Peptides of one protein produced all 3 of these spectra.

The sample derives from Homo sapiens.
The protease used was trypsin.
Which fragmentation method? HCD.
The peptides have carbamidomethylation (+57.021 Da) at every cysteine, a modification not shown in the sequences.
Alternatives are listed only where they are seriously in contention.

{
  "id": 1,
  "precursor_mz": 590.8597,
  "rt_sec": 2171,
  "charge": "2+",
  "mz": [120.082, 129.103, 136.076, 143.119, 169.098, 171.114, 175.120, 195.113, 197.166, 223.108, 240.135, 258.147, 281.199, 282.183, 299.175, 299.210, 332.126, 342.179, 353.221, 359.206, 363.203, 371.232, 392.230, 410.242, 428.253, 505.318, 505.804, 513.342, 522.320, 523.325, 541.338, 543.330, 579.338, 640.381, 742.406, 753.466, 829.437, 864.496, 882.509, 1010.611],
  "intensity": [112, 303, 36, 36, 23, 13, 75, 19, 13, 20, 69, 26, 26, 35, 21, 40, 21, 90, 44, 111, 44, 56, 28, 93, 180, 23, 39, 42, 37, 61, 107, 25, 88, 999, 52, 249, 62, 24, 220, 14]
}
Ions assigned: 175.120 (y1+) | 359.206 (y3+) | 543.330 (y5+) | 640.381 (y6+) | 753.466 (y7+) | 882.509 (y8+) | 1010.611 (y9+) | 505.804 (y9++) | 171.114 (b2+) | 299.210 (b3+) | 428.253 (b4+) | 541.338 (b5+) | 342.179 (y3-NH3+) | 864.496 (y8-H2O+) | 281.199 (b3-H2O+) | 282.183 (b3-NH3+) | 410.242 (b4-H2O+) | 523.325 (b5-H2O+) | 143.119 (a2+) | 513.342 (a5+) | 169.098 (int. PA) | 240.135 (int. KE-H2O) | 258.147 (int. KE) | 353.221 (int. LKE-H2O) | 371.232 (int. LKE)
Possible sequences:
1. GLKEIPAIPSR, high
Apparently also in the isolation window: DSFSYGPHLR, charge 2, m/z 589.79; its peaks: 522.320 (y4+) | 579.338 (y5+) | 742.406 (y6+) | 829.437 (y7+)

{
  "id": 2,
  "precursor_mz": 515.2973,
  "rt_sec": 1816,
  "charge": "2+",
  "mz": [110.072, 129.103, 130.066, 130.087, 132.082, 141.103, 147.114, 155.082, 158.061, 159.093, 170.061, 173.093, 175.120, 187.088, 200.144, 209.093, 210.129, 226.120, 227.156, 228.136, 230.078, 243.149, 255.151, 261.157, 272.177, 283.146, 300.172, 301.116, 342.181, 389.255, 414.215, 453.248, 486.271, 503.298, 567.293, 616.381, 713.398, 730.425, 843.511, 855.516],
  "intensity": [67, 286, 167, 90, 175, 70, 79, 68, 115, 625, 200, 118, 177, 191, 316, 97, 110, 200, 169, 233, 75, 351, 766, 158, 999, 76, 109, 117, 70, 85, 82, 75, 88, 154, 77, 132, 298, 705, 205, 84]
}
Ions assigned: 147.114 (y1+) | 261.157 (y2+) | 389.255 (y3+) | 503.298 (y4+) | 616.381 (y5+) | 730.425 (y6+) | 843.511 (y7+) | 300.172 (b2+) | 414.215 (b3+) | 129.103 (y1-H2O+) | 130.087 (y1-NH3+) | 243.149 (y2-H2O+) | 486.271 (y4-NH3+) | 713.398 (y6-NH3+) | 272.177 (a2+) | 228.136 (int. IN) | 342.181 (int. NLN) | 159.093 (immonium W)
Possible sequences:
1. WINLNKNK, high

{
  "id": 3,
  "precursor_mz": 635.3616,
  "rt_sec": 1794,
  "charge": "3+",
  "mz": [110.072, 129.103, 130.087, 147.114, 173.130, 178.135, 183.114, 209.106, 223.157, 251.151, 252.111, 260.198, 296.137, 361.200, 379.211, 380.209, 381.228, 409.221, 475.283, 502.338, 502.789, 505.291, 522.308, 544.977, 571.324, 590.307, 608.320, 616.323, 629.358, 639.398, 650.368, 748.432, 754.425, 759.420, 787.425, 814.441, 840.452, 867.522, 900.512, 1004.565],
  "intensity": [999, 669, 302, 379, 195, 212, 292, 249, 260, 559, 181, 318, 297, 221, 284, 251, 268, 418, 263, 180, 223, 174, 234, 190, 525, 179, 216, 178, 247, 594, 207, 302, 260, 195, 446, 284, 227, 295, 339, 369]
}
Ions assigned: 147.114 (y1+) | 260.198 (y2+) | 502.338 (y4+) | 639.398 (y5+) | 754.425 (y6+) | 1004.565 (y8+) | 502.789 (y8++) | 748.432 (y12++) | 544.977 (y13+++) | 409.221 (b4+) | 522.308 (b5+) | 650.368 (b6+) | 787.425 (b7+) | 900.512 (b8+) | 129.103 (y1-H2O+) | 130.087 (y1-NH3+) | 183.114 (b2-H2O+) | 173.130 (a2+) | 381.228 (a4+) | 629.358 (p-H2O+++) | 209.106 (int. AH) | 223.157 (int. HL-CO) | 251.151 (int. HL) | 252.111 (int. HN) | 296.137 (int. SAH) | 379.211 (int. HLQ) | 380.209 (int. HNK) | 110.072 (immonium H)
Possible sequences:
1. ISAHLQHLHLDHNKIK, high

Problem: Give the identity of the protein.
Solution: Keratocan (KERA, O60938).

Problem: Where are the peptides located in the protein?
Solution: GLKEIPAIPSR (62-72), WINLNKNK (99-106), ISAHLQHLHLDHNKIK (280-295).

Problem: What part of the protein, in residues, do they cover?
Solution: 10% of the sequence (35 out of 352 residues).